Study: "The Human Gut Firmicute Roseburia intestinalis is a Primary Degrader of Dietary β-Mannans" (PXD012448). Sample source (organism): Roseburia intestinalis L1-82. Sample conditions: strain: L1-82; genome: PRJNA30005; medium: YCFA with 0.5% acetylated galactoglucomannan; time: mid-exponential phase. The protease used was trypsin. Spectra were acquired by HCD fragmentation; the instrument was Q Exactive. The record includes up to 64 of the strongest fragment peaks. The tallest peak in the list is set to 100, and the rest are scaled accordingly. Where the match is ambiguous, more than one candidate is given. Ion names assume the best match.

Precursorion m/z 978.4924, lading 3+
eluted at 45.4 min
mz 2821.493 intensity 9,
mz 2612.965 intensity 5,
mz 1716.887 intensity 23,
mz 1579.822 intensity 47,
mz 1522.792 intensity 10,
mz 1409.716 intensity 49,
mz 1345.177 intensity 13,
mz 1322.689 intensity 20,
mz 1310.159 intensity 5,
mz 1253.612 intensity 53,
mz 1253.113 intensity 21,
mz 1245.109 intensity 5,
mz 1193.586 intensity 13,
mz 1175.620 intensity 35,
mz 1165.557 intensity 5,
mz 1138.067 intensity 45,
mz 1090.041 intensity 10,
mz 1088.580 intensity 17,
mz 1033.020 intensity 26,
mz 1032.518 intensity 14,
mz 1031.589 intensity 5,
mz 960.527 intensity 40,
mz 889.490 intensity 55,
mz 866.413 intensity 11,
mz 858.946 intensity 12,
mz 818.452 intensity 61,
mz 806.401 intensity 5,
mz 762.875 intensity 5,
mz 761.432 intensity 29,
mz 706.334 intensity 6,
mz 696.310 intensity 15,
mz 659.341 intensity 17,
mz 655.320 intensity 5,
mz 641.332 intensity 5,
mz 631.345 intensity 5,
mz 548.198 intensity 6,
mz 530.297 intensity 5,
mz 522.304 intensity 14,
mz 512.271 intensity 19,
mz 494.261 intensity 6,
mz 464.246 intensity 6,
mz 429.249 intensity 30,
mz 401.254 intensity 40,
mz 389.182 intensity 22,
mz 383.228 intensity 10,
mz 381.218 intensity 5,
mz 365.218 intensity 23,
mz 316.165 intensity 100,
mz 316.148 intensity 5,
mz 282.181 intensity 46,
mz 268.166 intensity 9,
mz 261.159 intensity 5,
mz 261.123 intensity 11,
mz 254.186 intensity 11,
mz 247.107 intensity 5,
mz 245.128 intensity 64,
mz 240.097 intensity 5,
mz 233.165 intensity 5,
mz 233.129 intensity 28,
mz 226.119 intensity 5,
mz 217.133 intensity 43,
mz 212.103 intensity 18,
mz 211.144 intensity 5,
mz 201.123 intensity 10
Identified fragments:
522.304: y4
761.432: y7
381.218: y7²⁺
818.452: y8
889.490: y9
960.527: y10
1088.580: y11
1175.620: y12
1322.689: y13
1409.716: y14
1522.792: y15
1579.822: y16
1716.887: y17
858.946: y17²⁺
1032.518: y20²⁺
1138.067: y22²⁺
1253.113: y24²⁺
1345.177: y26²⁺
245.128: b2
316.165: b3
429.249: b4
530.297: b5
659.341: b6
706.334: b13²⁺
762.875: b14²⁺
806.401: b15²⁺
1193.586: y23-H2O²⁺
641.332: b6-H2O
217.133: a2
401.254: a4
631.345: a6
201.123: int IS
212.103: int PN
226.119: int AGP
282.181: int PAI
383.228: int PAIT
512.271: int PAITE
655.320: int PSYHGI
696.310: int PNPSYH
1033.020: y20²⁺+i
1253.612: y24²⁺+i
Candidate: FPAITEPNPSYHGISFSQAAGPAAFVTR
Estimated confidence: secure, 99%
Modified residues: none | Chemical formula: C135H197N35O39 | Precursor error: +1.6 ppm | Share of listed intensity explained: 84% | Backbone bonds with an ion: 18 of 27 | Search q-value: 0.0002 | From protein: L-methionine gamma-lyase (mgl_2, C7GAZ7) | Location: 242-269